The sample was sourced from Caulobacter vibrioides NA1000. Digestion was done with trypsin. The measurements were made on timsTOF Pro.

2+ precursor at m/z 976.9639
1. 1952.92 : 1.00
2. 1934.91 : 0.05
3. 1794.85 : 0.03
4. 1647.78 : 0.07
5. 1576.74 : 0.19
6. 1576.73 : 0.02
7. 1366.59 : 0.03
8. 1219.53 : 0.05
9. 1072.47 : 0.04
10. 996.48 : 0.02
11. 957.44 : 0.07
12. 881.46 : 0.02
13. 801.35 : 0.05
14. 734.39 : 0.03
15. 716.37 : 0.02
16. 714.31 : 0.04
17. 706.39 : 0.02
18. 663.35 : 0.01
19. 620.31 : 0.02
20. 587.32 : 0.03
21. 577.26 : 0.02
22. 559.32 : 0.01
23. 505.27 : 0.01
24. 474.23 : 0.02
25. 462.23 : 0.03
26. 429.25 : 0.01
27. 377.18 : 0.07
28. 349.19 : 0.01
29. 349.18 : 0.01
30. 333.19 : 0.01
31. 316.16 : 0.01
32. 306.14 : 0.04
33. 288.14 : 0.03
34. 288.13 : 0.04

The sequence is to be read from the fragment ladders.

The precursor ion (m/z 976.9639, charge 2+) has a neutral mass of 1951.913 Da.

From a start of water plus a proton (19.018), the y ions read from the C-terminal end:
y? 333.19: +314.17 = a gap, perhaps K + W
y? 462.23: +129.04 = E
y? 577.26: +115.03 = D
y? 714.31: +137.05 = H
y? 801.35: +87.04 = S
y? 957.44: +156.09 = a gap, perhaps R, or G + V
y? 1072.47: +115.03 = D
y? 1219.53: +147.06 = F
y? 1366.59: +147.06 = F
y? 1576.74: +210.15 = a gap, perhaps L/I + P
y? 1647.78: +71.04 = A
y? 1794.85: +147.07 = F
From the last y ion to the whole peptide (MH+): 158.07 = a gap, perhaps A + S, or G + T

The b-ion series, read from the N-terminus, with a start of 1.007 (one proton):
b? 306.14: +305.13 = unidentified residues
b? 377.18: +71.04 = A
b? 474.23: +97.05 = P
b? 587.32: +113.09 = L/I
b? 734.39: +147.07 = F
b? 881.46: +147.07 = F
b? 996.48: +115.02 = D

Sequence with mass gaps: [158.07]FAPLFFD[156.09]SHDE[314.17]. Each L may be isoleucine.

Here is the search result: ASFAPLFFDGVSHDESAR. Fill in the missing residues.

158.07 Da is AS, whose residues add up to 158.069.
156.09 Da is GV, whose residues add up to 156.090.
314.17 Da is SAR, whose residues add up to 314.170.
Whole peptide: calculated 1951.906 Da, measured 1951.913.

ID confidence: 99%
Peak assignments: precursor 1952.92; y14 1576.74; y9 957.44; b4 377.18; y15 1647.78; y11 1219.53; y7 801.35; y10 1072.47; y6 714.31; b3-H2O 288.13; b3 306.14; y12 1366.59; b7 734.39; y4 462.23; y16 1794.85; b6 587.32; y5 577.26; b9 996.48; int PLFFD 620.31; b7-H2O 716.37; b5 474.23; b8 881.46; a7 706.39; a6 559.32; a4 349.19; int FAPL 429.25; y3-NH3 316.16; y3 333.19